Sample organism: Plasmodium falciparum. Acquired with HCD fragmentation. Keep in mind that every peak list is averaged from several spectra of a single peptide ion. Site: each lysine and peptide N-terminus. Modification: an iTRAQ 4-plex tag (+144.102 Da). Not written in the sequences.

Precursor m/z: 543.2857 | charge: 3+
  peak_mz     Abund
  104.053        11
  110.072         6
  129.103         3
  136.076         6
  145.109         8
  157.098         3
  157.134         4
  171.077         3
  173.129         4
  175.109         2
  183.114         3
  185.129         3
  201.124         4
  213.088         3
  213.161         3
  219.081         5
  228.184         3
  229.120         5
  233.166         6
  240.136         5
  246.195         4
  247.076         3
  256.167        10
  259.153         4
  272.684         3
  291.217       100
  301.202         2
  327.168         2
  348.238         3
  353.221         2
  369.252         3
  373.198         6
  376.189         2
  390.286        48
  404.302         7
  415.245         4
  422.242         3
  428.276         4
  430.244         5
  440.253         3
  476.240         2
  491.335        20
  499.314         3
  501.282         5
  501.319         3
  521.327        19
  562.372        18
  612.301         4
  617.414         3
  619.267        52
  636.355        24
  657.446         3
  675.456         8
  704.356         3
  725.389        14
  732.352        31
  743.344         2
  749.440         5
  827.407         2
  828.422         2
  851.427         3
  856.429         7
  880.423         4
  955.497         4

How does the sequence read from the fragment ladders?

The precursor has m/z 543.2857 and charge 3+, which gives a neutral mass of 1626.835 Da.

y series from the C-terminal end, starting value H2O + H+ (19.018):
y1 291.217: +272.199 = K(+144.10)
y2 390.286: +99.069 = V
y3 521.327: +131.041 = M
y4 636.355: +115.028 = D
y5 749.440: +113.085 = L/I
The whole peptide (MH+) lies 878.40 above the last y ion, matching a gap of unknown composition

b fragments, read from the N-terminus, starting with one proton (1.007):
b1 259.153: +258.146 = N with the terminal +144.10
b2 373.198: +114.045 = N
b4 619.267: +246.069 = possibly D + M
b5 732.352: +113.085 = L/I

From b 732.352, y 749.440 and the neutral mass: 147.06 = F

So far the sequence reads NN<246.069>LFLDMVK, with masses in place of the unread parts. Any L could be I.

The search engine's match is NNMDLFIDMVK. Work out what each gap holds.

246.069 = MD (calculated 246.067)
Whole peptide: calculated 1626.835 Da, measured 1626.835.

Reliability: firm
Fragment assignments: M immonium 104.053; intact tag 145.109; internal DL-CO 201.124; internal MD-CO 219.081; internal DL 229.120; internal MD 247.076; b1 259.153; y1 291.217; b2 373.198; internal DLF 376.189; y2 390.286; a3 476.240; y3 521.327; b4 619.267; y4 636.355; a5 704.356; b5 732.352; y5 749.440